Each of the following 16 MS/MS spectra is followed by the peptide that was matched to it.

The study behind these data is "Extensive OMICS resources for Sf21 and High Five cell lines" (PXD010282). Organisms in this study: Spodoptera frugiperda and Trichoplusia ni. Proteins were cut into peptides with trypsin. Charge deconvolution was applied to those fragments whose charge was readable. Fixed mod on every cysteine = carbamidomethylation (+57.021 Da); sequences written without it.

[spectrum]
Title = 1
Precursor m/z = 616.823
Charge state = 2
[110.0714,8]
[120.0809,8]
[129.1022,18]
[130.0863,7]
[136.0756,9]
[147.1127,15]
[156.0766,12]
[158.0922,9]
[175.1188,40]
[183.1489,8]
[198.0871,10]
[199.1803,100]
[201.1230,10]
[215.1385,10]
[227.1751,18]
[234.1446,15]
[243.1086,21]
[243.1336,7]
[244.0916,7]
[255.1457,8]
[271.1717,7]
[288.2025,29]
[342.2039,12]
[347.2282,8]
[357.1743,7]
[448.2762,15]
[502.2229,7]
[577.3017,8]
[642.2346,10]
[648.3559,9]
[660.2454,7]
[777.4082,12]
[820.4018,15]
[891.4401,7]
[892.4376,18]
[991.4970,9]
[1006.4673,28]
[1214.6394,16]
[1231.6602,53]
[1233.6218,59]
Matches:
1. LIDAGDAETISK, probability 99%
Formula: C52H89N13O21
Theoretical neutral mass: 1231.6296 Da
Bonds covered: 8 of 11
Measured neutral mass: 1231.631 Da
Stretches of unproven order: G5-D6, A7-E8
Assigned peaks: 129.10 = y1-H2O, 130.09 = y1-NH3, 147.11 = y1, 199.18 = a2, 227.18 = b2, 234.14 = y2, 244.09 = internal DAG, 342.20 = b3, 347.23 = y3, 357.17 = internal IDAG, 448.28 = y4, 648.36 = y6, 820.40 = y8, 891.44 = y9, 1006.47 = y10

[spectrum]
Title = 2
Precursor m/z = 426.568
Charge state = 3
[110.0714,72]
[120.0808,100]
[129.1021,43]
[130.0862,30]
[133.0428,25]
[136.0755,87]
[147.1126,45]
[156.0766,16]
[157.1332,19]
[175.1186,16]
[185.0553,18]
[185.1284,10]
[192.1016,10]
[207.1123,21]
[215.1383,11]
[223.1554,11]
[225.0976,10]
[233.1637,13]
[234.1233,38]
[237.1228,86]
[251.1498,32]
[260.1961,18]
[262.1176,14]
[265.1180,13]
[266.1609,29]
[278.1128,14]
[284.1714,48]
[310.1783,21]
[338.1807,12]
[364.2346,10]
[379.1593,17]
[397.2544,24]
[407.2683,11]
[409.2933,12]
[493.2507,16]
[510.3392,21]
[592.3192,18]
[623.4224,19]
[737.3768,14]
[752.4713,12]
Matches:
1. TYNFELLLHK, probability 99%
Formula: C61H92N14O16
Theoretical neutral mass: 1276.6816 Da
Bonds covered: 8 of 9
Measured neutral mass: 1276.682 Da
Stretches of unproven order: T1-Y2
Assigned peaks: 110.07 = Imm-H, 120.08 = Imm-F, 129.10 = y1-H2O, 130.09 = y1-NH3, 136.08 = Imm-Y, 147.11 = y1, 223.16 = internal LH-CO, 234.12 = internal NF-CO, 237.12 = a2, 251.15 = internal LH, 262.12 = internal NF, 265.12 = b2, 266.16 = y2-H2O, 278.11 = internal YN, 284.17 = y2, 364.23 = internal LLH, 379.16 = b3, 397.25 = y3, 510.34 = y4, 623.42 = y5, 752.47 = y6

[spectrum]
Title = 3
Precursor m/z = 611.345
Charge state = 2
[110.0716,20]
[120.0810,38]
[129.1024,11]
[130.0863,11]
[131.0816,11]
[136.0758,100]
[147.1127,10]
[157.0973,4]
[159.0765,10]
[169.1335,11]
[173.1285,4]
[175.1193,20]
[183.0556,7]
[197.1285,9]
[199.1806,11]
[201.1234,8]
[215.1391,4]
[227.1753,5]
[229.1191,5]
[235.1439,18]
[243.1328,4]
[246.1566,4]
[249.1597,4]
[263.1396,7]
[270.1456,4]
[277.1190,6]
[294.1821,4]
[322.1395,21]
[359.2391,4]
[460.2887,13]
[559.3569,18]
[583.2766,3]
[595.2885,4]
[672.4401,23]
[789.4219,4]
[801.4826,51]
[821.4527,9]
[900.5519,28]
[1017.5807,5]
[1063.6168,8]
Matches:
1. SAYVELVTLAR, probability 99%
Formula: C55H92N14O17
Theoretical neutral mass: 1220.6765 Da
Bonds covered: 9 of 10
Measured neutral mass: 1220.675 Da
Stretches of unproven order: S1-A2
Assigned peaks: 131.08 = a2, 136.08 = Imm-Y, 159.08 = b2, 173.13 = internal VT-CO, 175.12 = y1, 197.13 = internal TL-H2O, 201.12 = internal VT, 215.14 = internal TL, 229.12 = internal VE, 235.14 = internal YV-CO, 243.13 = internal EL, 246.16 = y2, 263.14 = internal YV, 322.14 = b3, 359.24 = y3, 460.29 = y4, 559.36 = y5, 672.44 = y6, 801.48 = y7, 900.55 = y8, 1063.62 = y9

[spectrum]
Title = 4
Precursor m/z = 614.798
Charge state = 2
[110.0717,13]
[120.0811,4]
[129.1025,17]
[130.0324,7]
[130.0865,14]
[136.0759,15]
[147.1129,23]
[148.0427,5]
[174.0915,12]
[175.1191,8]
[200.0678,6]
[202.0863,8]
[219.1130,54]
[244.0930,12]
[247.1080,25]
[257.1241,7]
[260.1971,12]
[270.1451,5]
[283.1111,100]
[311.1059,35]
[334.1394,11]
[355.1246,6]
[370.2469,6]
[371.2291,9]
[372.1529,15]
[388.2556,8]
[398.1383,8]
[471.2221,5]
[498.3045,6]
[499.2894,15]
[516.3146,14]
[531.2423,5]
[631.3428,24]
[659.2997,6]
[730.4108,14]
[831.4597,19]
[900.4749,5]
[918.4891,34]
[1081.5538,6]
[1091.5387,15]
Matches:
1. M(ox)YSTVDQQIK, probability 99%
Formula: C52H85N13O19S
Theoretical neutral mass: 1227.5805 Da
Bonds covered: 9 of 9
Measured neutral mass: 1227.581 Da
Stretches of unproven order: none
Assigned peaks: 129.10 = y1-H2O, 130.09 = y1-NH3, 136.08 = Imm-Y, 147.11 = y1, 244.09 = internal DQ, 247.11 = b2-CH4SO, 257.12 = internal QQ, 260.20 = y2, 283.11 = a2, 311.11 = b2, 334.14 = b3-CH4SO, 370.25 = y3-H2O, 371.23 = y3-NH3, 372.15 = internal DQQ, 388.26 = y3, 398.14 = b3, 471.22 = internal VDQQ, 498.30 = y4-H2O, 499.29 = y4-NH3, 516.31 = y4, 631.34 = y5, 730.41 = y6, 831.46 = y7, 900.47 = y8-H2O, 918.49 = y8, 1081.55 = y9

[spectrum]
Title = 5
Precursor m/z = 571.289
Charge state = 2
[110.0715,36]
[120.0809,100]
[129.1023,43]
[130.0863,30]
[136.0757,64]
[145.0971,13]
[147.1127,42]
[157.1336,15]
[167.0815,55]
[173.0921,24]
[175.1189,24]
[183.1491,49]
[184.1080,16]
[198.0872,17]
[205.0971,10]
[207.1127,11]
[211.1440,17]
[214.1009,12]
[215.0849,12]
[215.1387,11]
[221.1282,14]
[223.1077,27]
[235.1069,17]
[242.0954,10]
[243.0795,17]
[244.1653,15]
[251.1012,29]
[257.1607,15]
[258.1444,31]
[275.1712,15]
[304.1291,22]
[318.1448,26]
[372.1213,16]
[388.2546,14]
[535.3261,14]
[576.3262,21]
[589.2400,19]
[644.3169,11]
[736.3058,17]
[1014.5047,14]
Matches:
1. QMEAFFLQK, probability 99%
Formula: C53H80N12O14S
Theoretical neutral mass: 1140.5638 Da
Bonds covered: 4 of 8
Measured neutral mass: 1140.563 Da
Stretches of unproven order: Q1-F5
Assigned peaks: 120.08 = Imm-F, 129.10 = y1-H2O, 130.09 = y1-NH3, 147.11 = y1, 242.10 = b2-H2O, 243.08 = b2-NH3, 257.16 = y2-H2O, 258.14 = y2-NH3, 275.17 = y2, 372.12 = b3-NH3, 388.25 = y3, 535.33 = y4, 589.24 = b5-H2O, 736.31 = b6-H2O

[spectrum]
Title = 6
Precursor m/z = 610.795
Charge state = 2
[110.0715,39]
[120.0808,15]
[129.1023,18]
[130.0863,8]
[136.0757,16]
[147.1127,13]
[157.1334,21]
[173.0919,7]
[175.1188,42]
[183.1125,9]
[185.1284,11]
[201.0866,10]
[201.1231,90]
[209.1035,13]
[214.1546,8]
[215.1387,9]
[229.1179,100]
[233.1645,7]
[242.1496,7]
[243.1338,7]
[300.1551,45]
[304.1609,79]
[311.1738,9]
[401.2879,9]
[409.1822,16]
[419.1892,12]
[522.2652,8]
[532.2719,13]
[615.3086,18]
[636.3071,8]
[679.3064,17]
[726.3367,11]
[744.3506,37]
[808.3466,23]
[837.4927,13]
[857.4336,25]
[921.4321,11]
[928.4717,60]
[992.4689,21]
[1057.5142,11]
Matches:
1. VEALEM(ox)LDER, probability 99%
Formula: C50H85N13O20S
Theoretical neutral mass: 1219.5755 Da
Bonds covered: 8 of 9
Measured neutral mass: 1219.575 Da
Stretches of unproven order: V1-E2
Assigned peaks: 157.13 = internal AL-CO, 173.09 = internal EA-CO, 175.12 = y1, 185.13 = internal AL, 201.09 = internal EA, 201.12 = a2, 215.14 = internal LE-CO, 229.12 = b2, 243.13 = internal LE, 300.16 = b3, 304.16 = y2, 419.19 = y3, 532.27 = y4, 615.31 = y5-CH4SO, 679.31 = y5, 744.35 = y6-CH4SO, 808.35 = y6, 857.43 = y7-CH4SO, 921.43 = y7, 928.47 = y8-CH4SO, 992.47 = y8, 1057.51 = y9-CH4SO

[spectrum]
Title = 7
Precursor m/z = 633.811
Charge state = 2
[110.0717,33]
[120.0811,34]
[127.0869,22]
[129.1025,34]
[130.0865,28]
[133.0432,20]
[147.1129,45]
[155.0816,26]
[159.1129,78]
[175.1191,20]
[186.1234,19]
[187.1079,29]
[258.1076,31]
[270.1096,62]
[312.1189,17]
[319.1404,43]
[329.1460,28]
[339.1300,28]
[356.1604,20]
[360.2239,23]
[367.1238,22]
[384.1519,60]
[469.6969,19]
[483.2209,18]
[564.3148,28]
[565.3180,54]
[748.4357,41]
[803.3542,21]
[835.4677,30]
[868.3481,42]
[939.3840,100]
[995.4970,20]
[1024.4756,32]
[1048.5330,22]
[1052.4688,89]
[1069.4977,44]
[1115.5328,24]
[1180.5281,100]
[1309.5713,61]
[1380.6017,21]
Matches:
1. GDVCSPLVTYR, probability 90%
Formula: C54H87N15O18S
Theoretical neutral mass: 1265.6074 Da
Bonds covered: 4 of 10
Measured neutral mass: 1265.607 Da
Stretches of unproven order: G1-V3, P6-Y10
Assigned peaks: 133.04 = Imm-C(cam), 175.12 = y1, 748.44 = y6, 835.47 = y7, 995.50 = y8

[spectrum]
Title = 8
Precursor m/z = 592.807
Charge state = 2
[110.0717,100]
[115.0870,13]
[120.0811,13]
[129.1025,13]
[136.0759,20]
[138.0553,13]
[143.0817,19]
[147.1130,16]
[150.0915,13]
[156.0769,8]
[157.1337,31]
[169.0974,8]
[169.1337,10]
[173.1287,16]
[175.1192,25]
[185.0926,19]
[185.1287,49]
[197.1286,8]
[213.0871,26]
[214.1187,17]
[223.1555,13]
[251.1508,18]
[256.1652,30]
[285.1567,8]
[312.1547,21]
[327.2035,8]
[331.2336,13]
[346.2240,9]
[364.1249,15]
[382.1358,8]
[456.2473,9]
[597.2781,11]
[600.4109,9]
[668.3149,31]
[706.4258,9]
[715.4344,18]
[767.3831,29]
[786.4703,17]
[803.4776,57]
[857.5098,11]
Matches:
1. EDHPSLAFLR, probability 90%
Formula: C53H81N15O16
Theoretical neutral mass: 1183.5986 Da
Bonds covered: 3 of 9
Measured neutral mass: 1183.599 Da
Stretches of unproven order: E1-H3, S5-L9
Assigned peaks: 110.07 = Imm-H, 120.08 = Imm-F, 175.12 = y1, 364.12 = b3-H2O, 382.14 = b3, 706.43 = y6, 803.48 = y7

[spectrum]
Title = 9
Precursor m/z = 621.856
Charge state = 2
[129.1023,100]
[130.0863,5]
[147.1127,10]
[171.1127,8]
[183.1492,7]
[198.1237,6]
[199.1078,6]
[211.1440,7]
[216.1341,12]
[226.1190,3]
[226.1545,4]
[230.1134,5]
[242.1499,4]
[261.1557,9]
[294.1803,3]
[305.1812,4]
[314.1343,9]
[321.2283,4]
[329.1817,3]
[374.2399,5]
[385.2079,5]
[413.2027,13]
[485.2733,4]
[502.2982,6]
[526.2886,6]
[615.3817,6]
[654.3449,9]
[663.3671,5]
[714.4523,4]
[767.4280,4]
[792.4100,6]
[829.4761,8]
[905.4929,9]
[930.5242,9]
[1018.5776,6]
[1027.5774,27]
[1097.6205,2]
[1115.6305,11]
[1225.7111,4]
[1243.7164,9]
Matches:
1. SKPTDVIQINK, probability 99%
Formula: C54H95N15O18
Theoretical neutral mass: 1241.6980 Da
Bonds covered: 9 of 10
Measured neutral mass: 1241.697 Da
Stretches of unproven order: S1-K2
Assigned peaks: 129.10 = y1-H2O, 130.09 = y1-NH3, 147.11 = y1, 198.12 = b2-H2O, 199.11 = b2-NH3, 216.13 = b2, 261.16 = y2, 314.13 = internal PTD, 374.24 = y3, 413.20 = internal PTDV, 485.27 = y4-NH3, 502.30 = y4, 526.29 = internal PTDVI, 615.38 = y5, 654.34 = internal PTDVIQ, 714.45 = y6, 829.48 = y7, 930.52 = y8, 1027.58 = y9

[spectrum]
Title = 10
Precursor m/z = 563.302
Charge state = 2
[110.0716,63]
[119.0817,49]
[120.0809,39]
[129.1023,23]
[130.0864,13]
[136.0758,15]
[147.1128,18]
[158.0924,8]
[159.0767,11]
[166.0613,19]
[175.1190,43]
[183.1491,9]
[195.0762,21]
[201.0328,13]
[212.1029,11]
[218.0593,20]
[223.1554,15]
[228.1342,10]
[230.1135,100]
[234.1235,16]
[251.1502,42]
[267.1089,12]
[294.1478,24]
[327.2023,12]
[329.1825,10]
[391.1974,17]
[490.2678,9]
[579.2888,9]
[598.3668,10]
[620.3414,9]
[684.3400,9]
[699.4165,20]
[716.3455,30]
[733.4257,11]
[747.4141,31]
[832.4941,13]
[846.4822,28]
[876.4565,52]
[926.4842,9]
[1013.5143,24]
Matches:
1. TQVINYIM(ox)K, probability 99%
Formula: C50H84N12O15S
Theoretical neutral mass: 1124.5900 Da
Bonds covered: 5 of 8
Protein: Mitochondrial import inner membrane translocase subunit Tim23 (LOC118277530, A0A2H1WWZ9)
Taxon: Spodoptera frugiperda
Measured neutral mass: 1124.589 Da
Stretches of unproven order: T1-Q2, N5-I7
Assigned peaks: 129.10 = y1-H2O, 130.09 = y1-NH3, 136.08 = Imm-Y, 147.11 = y1, 212.10 = b2-H2O, 230.11 = b2, 294.15 = y2, 327.20 = internal VIN, 329.18 = b3, 391.20 = internal INY, 490.27 = internal VINY, 620.34 = y5-CH4SO, 684.34 = y5, 733.43 = y6-CH4SO, 832.49 = y7-CH4SO

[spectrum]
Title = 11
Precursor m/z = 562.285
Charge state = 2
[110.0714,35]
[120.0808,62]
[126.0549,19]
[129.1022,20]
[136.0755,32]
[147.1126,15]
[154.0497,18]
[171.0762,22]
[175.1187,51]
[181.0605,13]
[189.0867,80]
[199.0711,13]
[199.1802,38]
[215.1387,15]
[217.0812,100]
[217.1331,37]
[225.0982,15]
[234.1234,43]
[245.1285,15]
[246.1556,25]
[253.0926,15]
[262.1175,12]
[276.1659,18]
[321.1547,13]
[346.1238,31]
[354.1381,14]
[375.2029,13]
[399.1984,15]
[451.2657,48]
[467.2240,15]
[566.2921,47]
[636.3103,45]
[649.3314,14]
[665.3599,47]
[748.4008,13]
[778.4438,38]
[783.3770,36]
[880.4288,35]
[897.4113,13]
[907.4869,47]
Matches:
1. SEELVDLYR, probability 99%
Formula: C49H78N12O18
Theoretical neutral mass: 1122.5557 Da
Bonds covered: 6 of 8
Measured neutral mass: 1122.555 Da
Stretches of unproven order: S1-E2, L7-Y8
Assigned peaks: 136.08 = Imm-Y, 175.12 = y1, 189.09 = a2, 199.07 = b2-H2O, 217.08 = b2, 321.15 = y2-NH3, 346.12 = b3, 451.27 = y3, 566.29 = y4, 665.36 = y5, 778.44 = y6, 907.49 = y7

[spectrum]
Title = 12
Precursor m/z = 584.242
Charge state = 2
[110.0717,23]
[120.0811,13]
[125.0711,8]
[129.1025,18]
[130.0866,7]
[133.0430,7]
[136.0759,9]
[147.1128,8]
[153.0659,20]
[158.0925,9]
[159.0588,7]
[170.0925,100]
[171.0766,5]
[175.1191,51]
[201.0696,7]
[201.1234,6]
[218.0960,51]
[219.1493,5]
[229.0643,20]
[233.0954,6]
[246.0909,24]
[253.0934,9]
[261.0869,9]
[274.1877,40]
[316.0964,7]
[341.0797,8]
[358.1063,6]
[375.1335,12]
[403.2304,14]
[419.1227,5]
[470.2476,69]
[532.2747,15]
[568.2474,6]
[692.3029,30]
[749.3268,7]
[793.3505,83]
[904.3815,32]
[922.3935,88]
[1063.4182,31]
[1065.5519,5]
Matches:
1. NMETCEEVR, probability 99%
Formula: C44H74N14O19S2
Theoretical neutral mass: 1166.4696 Da
Bonds covered: 7 of 8
Protein: Retinol dehydrogenase 13-like (LOC118275700, A0A2H1V0I4)
Taxon: Spodoptera frugiperda
Measured neutral mass: 1166.469 Da
Stretches of unproven order: N1-M2
Assigned peaks: 133.04 = Imm-C(cam), 158.09 = y1-NH3, 175.12 = y1, 218.10 = a2, 229.06 = b2-NH3, 246.09 = b2, 274.19 = y2, 358.11 = b3-NH3, 375.13 = b3, 403.23 = y3, 419.12 = internal CEE, 532.27 = y4, 692.30 = y5, 793.35 = y6, 904.38 = y7-H2O, 922.39 = y7

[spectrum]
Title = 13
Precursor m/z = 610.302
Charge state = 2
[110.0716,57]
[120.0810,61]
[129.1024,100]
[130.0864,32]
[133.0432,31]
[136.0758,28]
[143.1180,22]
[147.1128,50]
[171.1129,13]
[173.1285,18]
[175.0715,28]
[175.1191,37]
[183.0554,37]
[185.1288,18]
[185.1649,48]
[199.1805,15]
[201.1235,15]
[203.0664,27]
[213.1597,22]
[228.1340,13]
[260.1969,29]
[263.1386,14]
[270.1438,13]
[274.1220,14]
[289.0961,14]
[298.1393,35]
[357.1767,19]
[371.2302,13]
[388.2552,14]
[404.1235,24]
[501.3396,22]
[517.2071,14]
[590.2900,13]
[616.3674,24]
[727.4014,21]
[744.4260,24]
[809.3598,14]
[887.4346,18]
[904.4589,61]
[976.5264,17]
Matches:
1. DSLCQDLQLK, probability 99%
Formula: C50H86N14O19S
Theoretical neutral mass: 1218.5914 Da
Bonds covered: 8 of 9
Measured neutral mass: 1218.589 Da
Stretches of unproven order: D1-S2
Assigned peaks: 129.10 = y1-H2O, 130.09 = y1-NH3, 133.04 = Imm-C(cam), 147.11 = y1, 175.07 = a2, 203.07 = b2, 260.20 = y2, 298.14 = b3-H2O, 357.18 = internal QDL, 371.23 = y3-NH3, 388.26 = y3, 404.12 = internal CQD, 501.34 = y4, 517.21 = internal LCQD, 616.37 = y5, 727.40 = y6-NH3, 744.43 = y6, 887.43 = y7-NH3, 904.46 = y7

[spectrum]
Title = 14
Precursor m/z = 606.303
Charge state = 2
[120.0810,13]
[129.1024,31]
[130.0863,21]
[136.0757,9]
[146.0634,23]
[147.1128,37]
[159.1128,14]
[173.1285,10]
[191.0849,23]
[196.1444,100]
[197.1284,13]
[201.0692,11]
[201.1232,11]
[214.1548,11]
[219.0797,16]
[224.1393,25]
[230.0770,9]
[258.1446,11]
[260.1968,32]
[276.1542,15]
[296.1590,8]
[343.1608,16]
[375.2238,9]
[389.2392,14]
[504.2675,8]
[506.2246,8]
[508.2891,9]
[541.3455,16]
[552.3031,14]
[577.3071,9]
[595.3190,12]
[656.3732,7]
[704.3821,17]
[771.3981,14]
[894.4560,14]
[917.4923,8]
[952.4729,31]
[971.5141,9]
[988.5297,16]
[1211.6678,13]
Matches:
1. MSVDNLYIEK, probability 99%
Formula: C53H86N12O18S
Theoretical neutral mass: 1210.5904 Da
Bonds covered: 6 of 9
Measured neutral mass: 1210.591 Da
Stretches of unproven order: M1-S2, D4-L6
Assigned peaks: 129.10 = y1-H2O, 130.09 = y1-NH3, 136.08 = Imm-Y, 147.11 = y1, 191.08 = a2, 201.07 = b2-H2O, 219.08 = b2, 258.14 = y2-H2O, 276.15 = y2, 343.16 = internal DNL, 389.24 = y3, 506.22 = internal DNLY, 552.30 = y4, 894.46 = y7

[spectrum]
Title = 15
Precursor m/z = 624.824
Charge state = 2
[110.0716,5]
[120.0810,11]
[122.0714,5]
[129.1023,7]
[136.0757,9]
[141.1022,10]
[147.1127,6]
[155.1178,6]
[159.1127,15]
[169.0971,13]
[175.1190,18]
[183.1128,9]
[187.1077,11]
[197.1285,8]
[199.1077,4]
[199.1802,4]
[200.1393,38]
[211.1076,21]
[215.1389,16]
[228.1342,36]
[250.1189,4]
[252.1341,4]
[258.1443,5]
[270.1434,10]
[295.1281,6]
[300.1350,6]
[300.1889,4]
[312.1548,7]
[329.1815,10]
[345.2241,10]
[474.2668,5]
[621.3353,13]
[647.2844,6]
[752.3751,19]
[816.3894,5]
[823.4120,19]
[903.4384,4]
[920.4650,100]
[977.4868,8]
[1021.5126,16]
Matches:
1. NLTPAMFEAVR, probability 99%
Formula: C55H89N15O16S
Theoretical neutral mass: 1247.6332 Da
Bonds covered: 8 of 10
Measured neutral mass: 1247.633 Da
Stretches of unproven order: N1-L2, A9-V10
Assigned peaks: 120.08 = Imm-F, 141.10 = internal PA-CO, 169.10 = internal PA, 175.12 = y1, 197.13 = internal LT-H2O, 199.11 = internal TP, 200.14 = a2, 211.11 = b2-NH3, 215.14 = internal LT, 228.13 = b2, 252.13 = internal TPA-H2O, 270.14 = internal TPA, 300.14 = internal PAM, 312.15 = b3-NH3, 329.18 = b3, 345.22 = y3, 474.27 = y4, 621.34 = y5, 647.28 = internal PAMFEA, 752.38 = y6, 823.41 = y7, 903.44 = y8-NH3, 920.47 = y8, 1021.51 = y9

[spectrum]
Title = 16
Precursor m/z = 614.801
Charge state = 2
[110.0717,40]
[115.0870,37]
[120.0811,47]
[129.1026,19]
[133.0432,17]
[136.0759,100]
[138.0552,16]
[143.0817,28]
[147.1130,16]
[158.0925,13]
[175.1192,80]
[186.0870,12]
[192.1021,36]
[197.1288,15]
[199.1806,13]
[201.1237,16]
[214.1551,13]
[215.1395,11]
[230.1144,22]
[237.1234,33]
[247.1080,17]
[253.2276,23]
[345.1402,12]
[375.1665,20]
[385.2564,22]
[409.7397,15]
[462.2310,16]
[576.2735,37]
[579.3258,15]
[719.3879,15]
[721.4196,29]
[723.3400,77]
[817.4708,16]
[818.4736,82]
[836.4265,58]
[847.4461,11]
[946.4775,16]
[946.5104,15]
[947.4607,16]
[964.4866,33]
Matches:
1. YTQLFNATDR, probability 99%
Formula: C54H81N15O18
Theoretical neutral mass: 1227.5884 Da
Bonds covered: 6 of 9
Measured neutral mass: 1227.587 Da
Stretches of unproven order: Y1-T2, A7-D9
Assigned peaks: 120.08 = Imm-F, 136.08 = Imm-Y, 158.09 = y1-NH3, 175.12 = y1, 186.09 = internal NA, 230.11 = internal TQ, 237.12 = a2, 247.11 = b2-H2O, 375.17 = b3-H2O, 462.23 = y4, 576.27 = y5, 723.34 = y6, 836.43 = y7, 946.48 = y8-H2O, 947.46 = y8-NH3, 964.49 = y8